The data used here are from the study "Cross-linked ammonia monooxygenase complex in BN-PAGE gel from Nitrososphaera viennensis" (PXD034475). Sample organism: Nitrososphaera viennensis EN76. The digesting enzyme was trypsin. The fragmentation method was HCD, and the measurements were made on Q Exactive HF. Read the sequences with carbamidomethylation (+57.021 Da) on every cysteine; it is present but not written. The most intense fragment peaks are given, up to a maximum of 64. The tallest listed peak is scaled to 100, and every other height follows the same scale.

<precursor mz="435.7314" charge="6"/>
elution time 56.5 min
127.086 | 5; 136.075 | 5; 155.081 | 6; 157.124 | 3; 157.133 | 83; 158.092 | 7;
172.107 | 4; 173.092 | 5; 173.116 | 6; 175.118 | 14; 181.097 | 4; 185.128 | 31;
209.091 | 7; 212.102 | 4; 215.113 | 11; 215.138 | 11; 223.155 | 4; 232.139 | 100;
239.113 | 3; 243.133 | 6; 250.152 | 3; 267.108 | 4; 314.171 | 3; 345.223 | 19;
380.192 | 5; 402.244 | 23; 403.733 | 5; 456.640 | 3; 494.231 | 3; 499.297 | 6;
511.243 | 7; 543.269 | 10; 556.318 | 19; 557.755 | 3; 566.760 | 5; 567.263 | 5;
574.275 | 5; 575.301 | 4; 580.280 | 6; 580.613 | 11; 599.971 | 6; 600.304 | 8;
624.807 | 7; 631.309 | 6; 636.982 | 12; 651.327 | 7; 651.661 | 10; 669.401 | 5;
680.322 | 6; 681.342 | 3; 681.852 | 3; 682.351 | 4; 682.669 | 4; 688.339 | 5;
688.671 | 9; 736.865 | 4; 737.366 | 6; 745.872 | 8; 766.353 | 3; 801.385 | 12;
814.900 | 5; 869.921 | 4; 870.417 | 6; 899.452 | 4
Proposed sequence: ALEPGTYHVHTQLNIEHIGPGLGR (good)
Elemental formula: C116H181N35O34 | Calculated monoisotopic mass: 2608.3510 Da | Intensity explained: 63% | Backbone bonds with an ion: 10 of 23 | Protein: Ammonia monooxygenase subunit B (amoB, A0A060HVN7) | Position in protein: 119-142 | Organism: Nitrososphaera viennensis | Observed mass: 2608.345 Da | Order not fixed by the main ion series: A1-L2, P4-E16
Fragment assignments: {"int PG-CO": 127.086, "immonium Y": 136.075, "int PG": 155.081, "a2": 157.133, "y1-NH3": 158.092, "y3++": 173.116, "y1": 175.118, "b2": 185.128, "int GPG": 212.102, "y2-NH3": 215.113, "int LE-CO": 215.138, "y2": 232.139, "int HT": 239.113, "int LE": 243.133, "y5++": 250.152, "int EH": 267.108, "b3": 314.171, "y3": 345.223, "int IEH": 380.192, "y4": 402.244, "y8++": 403.733, "int NIEH": 494.231, "y5": 499.297, "y6": 556.318, "y7": 669.401}